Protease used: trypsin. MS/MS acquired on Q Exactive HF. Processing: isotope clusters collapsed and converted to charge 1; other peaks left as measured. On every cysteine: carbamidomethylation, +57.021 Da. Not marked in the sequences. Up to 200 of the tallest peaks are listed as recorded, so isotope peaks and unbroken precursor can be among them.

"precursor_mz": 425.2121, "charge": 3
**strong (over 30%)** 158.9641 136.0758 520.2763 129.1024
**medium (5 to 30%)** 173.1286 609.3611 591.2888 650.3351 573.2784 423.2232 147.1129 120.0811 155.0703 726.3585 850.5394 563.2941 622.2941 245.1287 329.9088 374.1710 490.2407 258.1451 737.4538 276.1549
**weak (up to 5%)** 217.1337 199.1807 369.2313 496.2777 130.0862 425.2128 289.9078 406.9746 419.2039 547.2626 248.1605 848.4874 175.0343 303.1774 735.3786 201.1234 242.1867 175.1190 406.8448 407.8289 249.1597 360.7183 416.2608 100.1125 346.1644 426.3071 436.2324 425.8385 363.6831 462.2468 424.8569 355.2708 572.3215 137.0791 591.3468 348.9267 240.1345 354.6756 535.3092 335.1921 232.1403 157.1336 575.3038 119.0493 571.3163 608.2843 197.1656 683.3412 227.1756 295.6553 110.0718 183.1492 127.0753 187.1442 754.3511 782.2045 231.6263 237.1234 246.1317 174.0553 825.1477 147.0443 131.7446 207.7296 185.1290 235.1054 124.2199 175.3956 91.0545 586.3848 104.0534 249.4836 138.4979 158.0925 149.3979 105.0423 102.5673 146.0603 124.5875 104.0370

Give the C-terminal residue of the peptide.
Lysine, symbol K.

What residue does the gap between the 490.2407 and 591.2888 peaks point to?
Gap 101.0481: threonine (T), residue mass 101.0477.

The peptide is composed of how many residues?
Residues: 10.

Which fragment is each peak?
147.11 → y(1)
276.15 → y(2)
423.22 → y(3)
520.28 → y(4)
683.34 → y(5)
419.20 → b(3)
490.24 → b(4)
591.29 → b(5)
754.35 → b(6)
129.10 → y(1)-H2O
130.09 → y(1)-NH3
258.15 → y(2)-H2O
573.28 → b(5)-H2O
462.25 → a(4)
563.29 → a(5)
726.36 → a(6)
425.21 → prec+++
374.17 → int PFE
120.08 → immonium F
136.08 → immonium Y
137.08 → immonium Y isotope

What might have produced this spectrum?
  FRDATYPFEK 99%

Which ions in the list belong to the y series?
y1, y2, y3, y4 and y5.